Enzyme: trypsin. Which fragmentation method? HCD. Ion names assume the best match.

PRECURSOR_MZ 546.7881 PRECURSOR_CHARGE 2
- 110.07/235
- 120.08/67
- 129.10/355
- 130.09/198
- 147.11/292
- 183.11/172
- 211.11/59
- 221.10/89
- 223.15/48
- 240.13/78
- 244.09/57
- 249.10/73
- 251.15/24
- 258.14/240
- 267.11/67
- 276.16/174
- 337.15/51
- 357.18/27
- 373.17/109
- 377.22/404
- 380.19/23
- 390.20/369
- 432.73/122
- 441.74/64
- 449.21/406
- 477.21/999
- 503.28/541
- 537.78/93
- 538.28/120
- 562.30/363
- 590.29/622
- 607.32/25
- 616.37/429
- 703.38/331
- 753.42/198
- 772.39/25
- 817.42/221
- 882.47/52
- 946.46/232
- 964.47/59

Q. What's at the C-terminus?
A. K, that is, lysine.

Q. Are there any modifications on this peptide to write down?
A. Reportable modification: yes; cyclisation to pyroglutamate on the N-terminus.

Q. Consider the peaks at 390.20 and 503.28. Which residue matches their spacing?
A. A residue mass of 113.08, that of leucine or isoleucine (L/I), matches the observed gap of 113.08.

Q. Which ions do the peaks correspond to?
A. immonium H = 110.07 | y1-H2O = 129.10 | y1-NH3 = 130.09 | y1 = 147.11 | a2 = 183.11 | b2 = 211.11 | HI-CO internal = 223.15 | NE internal = 244.09 | EH-H2O internal = 249.10 | HI internal = 251.15 | y2-H2O = 258.14 | EH internal = 267.11 | y2 = 276.16 | LNE internal = 357.18 | y3-NH3 = 373.17 | y6++ = 377.22 | EHI internal = 380.19 | y3 = 390.20 | y7-H2O++ = 432.73 | y7++ = 441.74 | a4 = 449.21 | b4 = 477.21 | y4 = 503.28 | prec-H2O++ = 537.78 | prec-NH3++ = 538.28 | a5 = 562.30 | b5 = 590.29 | y5 = 616.37 | b6 = 703.38 | y6 = 753.42 | b7 = 817.42 | y7 = 882.47 | b8 = 946.46

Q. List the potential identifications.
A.
1. [-17.0265]-QVEHILNEK [99%]

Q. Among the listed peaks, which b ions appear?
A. b2, b4, b5, b6, b7 and b8.